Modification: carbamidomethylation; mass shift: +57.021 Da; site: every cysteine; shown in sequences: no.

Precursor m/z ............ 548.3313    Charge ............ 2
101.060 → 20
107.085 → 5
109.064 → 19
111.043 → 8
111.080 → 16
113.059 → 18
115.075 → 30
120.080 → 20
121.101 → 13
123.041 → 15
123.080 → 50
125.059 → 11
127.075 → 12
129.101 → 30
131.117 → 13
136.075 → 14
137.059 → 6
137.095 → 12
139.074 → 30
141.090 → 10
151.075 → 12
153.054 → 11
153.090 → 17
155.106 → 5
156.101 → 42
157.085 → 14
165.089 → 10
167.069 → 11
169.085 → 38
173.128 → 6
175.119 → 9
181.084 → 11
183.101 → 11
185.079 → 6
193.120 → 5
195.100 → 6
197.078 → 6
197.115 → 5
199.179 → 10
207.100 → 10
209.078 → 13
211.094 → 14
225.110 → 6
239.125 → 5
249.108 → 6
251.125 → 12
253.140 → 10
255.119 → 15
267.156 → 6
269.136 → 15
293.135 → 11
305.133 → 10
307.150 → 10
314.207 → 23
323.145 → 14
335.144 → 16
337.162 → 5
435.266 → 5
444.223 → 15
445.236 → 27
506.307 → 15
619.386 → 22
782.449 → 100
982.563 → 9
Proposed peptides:
  LK(lac)YLAFLR (fair)
Labelled peaks: y1 = 175.119; y3 = 435.266; y4 = 506.307; y5 = 619.386; y6 = 782.449; y7 = 982.563; b2 = 314.207; immonium F = 120.080; immonium Y = 136.075

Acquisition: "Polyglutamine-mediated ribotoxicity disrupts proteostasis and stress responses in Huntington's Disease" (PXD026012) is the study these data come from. The study covers Homo sapiens and Mus musculus. Recorded for this sample: method: HCD, Orbitrap MS/MS peak list (MaxQuant). Enzyme used for proteolysis: trypsin. Fragment peaks have been charge-reduced to 1+ wherever their charge could be determined.